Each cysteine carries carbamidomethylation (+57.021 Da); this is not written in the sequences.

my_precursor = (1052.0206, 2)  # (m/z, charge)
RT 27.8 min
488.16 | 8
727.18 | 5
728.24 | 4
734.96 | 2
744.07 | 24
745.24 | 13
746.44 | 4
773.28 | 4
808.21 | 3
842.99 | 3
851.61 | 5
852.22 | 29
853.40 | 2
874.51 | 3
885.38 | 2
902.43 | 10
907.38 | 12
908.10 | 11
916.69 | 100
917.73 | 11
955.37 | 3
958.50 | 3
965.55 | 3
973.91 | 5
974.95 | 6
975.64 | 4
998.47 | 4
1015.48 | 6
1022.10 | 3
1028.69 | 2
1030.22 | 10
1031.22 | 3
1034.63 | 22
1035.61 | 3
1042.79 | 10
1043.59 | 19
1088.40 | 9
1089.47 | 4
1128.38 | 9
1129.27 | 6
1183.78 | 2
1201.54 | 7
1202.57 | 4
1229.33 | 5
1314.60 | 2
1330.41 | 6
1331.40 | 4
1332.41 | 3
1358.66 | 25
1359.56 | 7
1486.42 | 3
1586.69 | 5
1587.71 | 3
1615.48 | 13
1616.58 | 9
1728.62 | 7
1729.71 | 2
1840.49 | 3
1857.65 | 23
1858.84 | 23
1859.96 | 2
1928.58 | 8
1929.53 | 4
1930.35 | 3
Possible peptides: {"GVDESEREILTEQEIEAR": 0.99}
PTMs: none | Intensity explained: 62% | Bonds covered: 12 of 17 | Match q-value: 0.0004 | Observed mass: 2102.027 Da
Fragment assignments: 727.18: y6-H2O | 744.07: y12 2+ or b13 2+ | 773.28: b7 | 852.22: y14 2+ | 885.38: b8-NH3 | 902.43: b8 | 907.38: y15-H2O 2+ | 916.69: y15 2+ | 973.91: y16 2+ | 998.47: b9-NH3 | 1015.48: b9 | 1042.79: prec-H2O 2+ | 1088.40: y9 | 1089.47: y9 isotope | 1128.38: b10 | 1129.27: b10 isotope | 1229.33: b11 | 1358.66: b12 | 1359.56: b12 isotope | 1486.42: b13 | 1615.48: b14 or y13 | 1728.62: b15 | 1729.71: b15 isotope | 1857.65: b16 | 1858.84: b16 isotope

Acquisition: organism=Trichococcus patagoniensis. The sample: strain: DSM 18806T; material: cells; treatment: growth at 30 °C; extract: French press lysate, in-gel tryptic digest; fraction: gel slice b. Digestion of the proteins employed trypsin. Fragmentation: CID; instrument: LTQ Orbitrap. Fragment masses are of low resolution, good to about 0.5 m/z.